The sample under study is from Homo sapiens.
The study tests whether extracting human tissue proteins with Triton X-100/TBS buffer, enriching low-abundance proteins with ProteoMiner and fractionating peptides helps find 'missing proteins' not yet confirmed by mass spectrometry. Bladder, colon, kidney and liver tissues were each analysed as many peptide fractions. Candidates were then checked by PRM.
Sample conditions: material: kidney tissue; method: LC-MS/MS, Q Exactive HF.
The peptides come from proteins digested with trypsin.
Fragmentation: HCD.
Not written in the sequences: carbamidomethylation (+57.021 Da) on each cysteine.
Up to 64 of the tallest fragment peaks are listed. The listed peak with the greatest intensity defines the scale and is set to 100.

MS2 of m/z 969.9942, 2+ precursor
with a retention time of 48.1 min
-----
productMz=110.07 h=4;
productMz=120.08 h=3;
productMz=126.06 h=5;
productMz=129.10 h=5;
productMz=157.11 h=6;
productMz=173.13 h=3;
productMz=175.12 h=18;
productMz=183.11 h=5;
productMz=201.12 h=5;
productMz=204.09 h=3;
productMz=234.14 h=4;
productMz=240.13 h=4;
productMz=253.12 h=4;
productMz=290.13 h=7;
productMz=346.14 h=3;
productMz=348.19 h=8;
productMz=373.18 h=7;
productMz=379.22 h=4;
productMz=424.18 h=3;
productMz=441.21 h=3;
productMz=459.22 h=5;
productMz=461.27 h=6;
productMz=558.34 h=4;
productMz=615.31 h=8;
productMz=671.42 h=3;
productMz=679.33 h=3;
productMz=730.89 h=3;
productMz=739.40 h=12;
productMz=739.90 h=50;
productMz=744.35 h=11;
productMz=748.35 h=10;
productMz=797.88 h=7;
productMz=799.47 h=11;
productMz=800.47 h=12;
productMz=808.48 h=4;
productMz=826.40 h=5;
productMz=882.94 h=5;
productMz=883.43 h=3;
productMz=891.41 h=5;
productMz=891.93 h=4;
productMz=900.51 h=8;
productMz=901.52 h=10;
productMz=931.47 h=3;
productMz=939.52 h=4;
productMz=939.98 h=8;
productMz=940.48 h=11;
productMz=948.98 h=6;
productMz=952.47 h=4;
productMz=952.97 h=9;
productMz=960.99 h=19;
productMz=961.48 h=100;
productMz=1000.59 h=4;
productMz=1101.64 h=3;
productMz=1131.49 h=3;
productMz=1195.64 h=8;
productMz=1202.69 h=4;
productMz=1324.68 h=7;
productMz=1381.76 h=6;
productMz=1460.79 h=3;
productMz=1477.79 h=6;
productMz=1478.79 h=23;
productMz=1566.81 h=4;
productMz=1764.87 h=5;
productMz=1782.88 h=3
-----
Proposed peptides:
1. RSELEEQQMHLNVGLR 99%
PTMs: none | Monoisotopic mass: 1937.9741 Da | Precursor mass error: -0.2 ppm | Share of listed intensity explained: 46% | Species: Homo sapiens | Neutral mass: 1937.974 Da
Assigned peaks: 110.07: H immonium; 157.11: y(1)-H2O; 175.12: y(1); 373.18: b(3); 558.34: y(5); 615.31: b(5); 671.42: y(6); 744.35: b(6); 748.35: b(12)^2; 797.88: b(13)^2; 808.48: y(7); 826.40: b(14)^2; 882.94: b(15)^2; 883.43: y(15)-NH3^2; 891.93: y(15)^2; 939.52: y(8); 960.99: precursor-H2O^2; 961.48: precursor-NH3^2; 1195.64: y(10); 1324.68: y(11); 1566.81: y(13); 1764.87: b(15); 1782.88: y(15)